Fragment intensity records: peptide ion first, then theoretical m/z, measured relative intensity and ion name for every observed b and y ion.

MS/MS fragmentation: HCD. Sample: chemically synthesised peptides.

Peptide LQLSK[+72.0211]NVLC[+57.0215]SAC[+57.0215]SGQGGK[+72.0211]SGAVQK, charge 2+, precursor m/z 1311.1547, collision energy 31
m/z=147.113, I=70 "y1"
m/z=242.150, I=100 "b2"
m/z=275.171, I=81 "y2"
m/z=355.234, I=32 "b3"
m/z=374.240, I=78 "y3"
m/z=442.266, I=29 "b4"
m/z=502.298, I=64 "y5"
m/z=589.330, I=78 "y6"
m/z=642.382, I=5 "b5"
m/z=756.425, I=32 "b6"
m/z=827.370, I=4 "y16 2+"
m/z=846.468, I=17 "y8"
m/z=855.493, I=54 "b7"
m/z=888.424, I=12 "b16 2+"
m/z=903.489, I=63 "y9"
m/z=933.446, I=10 "y18 2+"
m/z=968.578, I=11 "b8"
m/z=990.467, I=12 "y19 2+"
m/z=1031.548, I=4 "y10"
m/z=1088.569, I=23 "y11"
m/z=1175.601, I=57 "y12"
m/z=1406.669, I=9 "y14"
m/z=1979.927, I=24 "y19"

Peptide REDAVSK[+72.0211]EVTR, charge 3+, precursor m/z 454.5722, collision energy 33
m/z=175.119, I=39 "y1"
m/z=188.121, I=1 "y3 2+"
m/z=236.611, I=1 "b4 2+"
m/z=276.167, I=19 "y2"
m/z=286.145, I=3 "b5 2+"
m/z=286.151, I=3 "b2"
m/z=329.661, I=1 "b6 2+"
m/z=352.701, I=6 "y5 2+"
m/z=375.235, I=41 "y3"
m/z=396.217, I=3 "y6 2+"
m/z=401.178, I=68 "b3"
m/z=429.719, I=1 "b7 2+"
m/z=472.215, I=100 "b4"
m/z=504.278, I=88 "y4"
m/z=571.283, I=40 "b5"
m/z=658.315, I=17 "b6"
m/z=704.394, I=26 "y5"
m/z=791.426, I=62 "y6"
m/z=858.432, I=5 "b7"
m/z=890.494, I=1 "y7"
m/z=987.474, I=4 "b8"

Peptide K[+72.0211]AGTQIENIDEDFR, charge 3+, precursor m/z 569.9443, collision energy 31
m/z=175.119, I=31 "y1"
m/z=219.111, I=2 "y3 2+"
m/z=272.160, I=16 "b2"
m/z=279.648, I=6 "b5 2+"
m/z=283.632, I=1 "y4 2+"
m/z=322.187, I=100 "y2"
m/z=329.182, I=7 "b3"
m/z=336.190, I=2 "b6 2+"
m/z=341.146, I=2 "y5 2+"
m/z=397.688, I=3 "y6 2+"
m/z=430.230, I=17 "b4"
m/z=437.214, I=7 "y3"
m/z=457.733, I=3 "b8 2+"
m/z=558.288, I=66 "b5"
m/z=566.257, I=27 "y4"
m/z=571.788, I=4 "b10 2+"
m/z=575.772, I=1 "y9 2+"
m/z=671.372, I=29 "b6"
m/z=681.284, I=84 "y5"
m/z=794.368, I=28 "y6"
m/z=800.415, I=10 "b7"
m/z=908.411, I=37 "y7"
m/z=914.458, I=9 "b8"
m/z=1027.542, I=1 "b9"
m/z=1037.453, I=10 "y8"

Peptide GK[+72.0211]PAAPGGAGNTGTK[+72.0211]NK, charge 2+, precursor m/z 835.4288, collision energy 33
m/z=147.113, I=3 "y1"
m/z=258.145, I=22 "b2"
m/z=261.156, I=2 "y2"
m/z=355.198, I=4 "b3"
m/z=426.235, I=5 "b4"
m/z=461.272, I=2 "y3"
m/z=497.272, I=13 "b5"
m/z=562.320, I=2 "y4"
m/z=587.297, I=35 "y12 2+"
m/z=619.341, I=6 "y5"
m/z=622.815, I=15 "y13 2+"
m/z=706.860, I=13 "y15 2+"
m/z=720.389, I=7 "y6"
m/z=834.432, I=3 "y7"
m/z=891.453, I=8 "y8"
m/z=962.490, I=3 "y9"
m/z=1019.512, I=7 "y10"
m/z=1076.533, I=11 "y11"
m/z=1173.586, I=100 "y12"
m/z=1244.623, I=12 "y13"
m/z=1315.660, I=4 "y14"
m/z=1412.713, I=19 "y15"

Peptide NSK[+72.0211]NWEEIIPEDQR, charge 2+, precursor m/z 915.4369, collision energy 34
m/z=175.119, I=25 "y1"
m/z=303.178, I=45 "y2"
m/z=402.198, I=21 "b3"
m/z=418.204, I=6 "y3"
m/z=516.241, I=5 "b4"
m/z=644.300, I=100 "y5"
m/z=757.384, I=18 "y6"
m/z=870.468, I=14 "y7"
m/z=960.406, I=3 "b7"
m/z=999.511, I=19 "y8"
m/z=1128.553, I=29 "y9"
m/z=1314.632, I=18 "y10"
m/z=1412.669, I=4 "b11"
m/z=1428.675, I=14 "y11"

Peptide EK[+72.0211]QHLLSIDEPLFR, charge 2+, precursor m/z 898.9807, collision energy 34
m/z=175.119, I=23 "y1"
m/z=322.187, I=4 "y2"
m/z=330.166, I=17 "b2"
m/z=458.225, I=17 "b3"
m/z=532.324, I=51 "y4"
m/z=595.283, I=29 "b4"
m/z=661.367, I=56 "y5"
m/z=670.372, I=12 "y11 2+"
m/z=708.367, I=25 "b5"
m/z=734.401, I=2 "y12 2+"
m/z=776.394, I=18 "y6"
m/z=821.452, I=15 "b6"
m/z=834.459, I=3 "y13 2+"
m/z=889.478, I=15 "y7"
m/z=908.484, I=3 "b7"
m/z=976.510, I=71 "y8"
m/z=1021.568, I=2 "b8"
m/z=1089.594, I=100 "y9"
m/z=1136.595, I=7 "b9"
m/z=1202.678, I=57 "y10"
m/z=1265.637, I=6 "b10"
m/z=1339.737, I=35 "y11"
m/z=1467.795, I=7 "y12"

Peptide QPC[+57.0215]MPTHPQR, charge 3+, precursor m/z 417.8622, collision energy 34
m/z=175.119, I=31 "y1"
m/z=200.619, I=8 "y3 2+"
m/z=226.119, I=7 "b2"
m/z=269.148, I=17 "y4 2+"
m/z=303.178, I=8 "y2"
m/z=319.672, I=6 "y5 2+"
m/z=368.198, I=20 "y6 2+"
m/z=400.230, I=100 "y3"
m/z=433.719, I=3 "y7 2+"
m/z=537.289, I=23 "y4"
m/z=638.337, I=15 "y5"
m/z=735.390, I=36 "y6"
m/z=866.430, I=2 "y7"
m/z=1026.461, I=1 "y8"

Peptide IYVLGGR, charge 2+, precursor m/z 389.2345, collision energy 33
m/z=175.119, I=18 "y1"
m/z=232.140, I=3 "y2"
m/z=277.155, I=23 "b2"
m/z=289.162, I=23 "y3"
m/z=376.223, I=2 "b3"
m/z=402.246, I=49 "y4"
m/z=501.314, I=100 "y5"
m/z=664.378, I=44 "y6"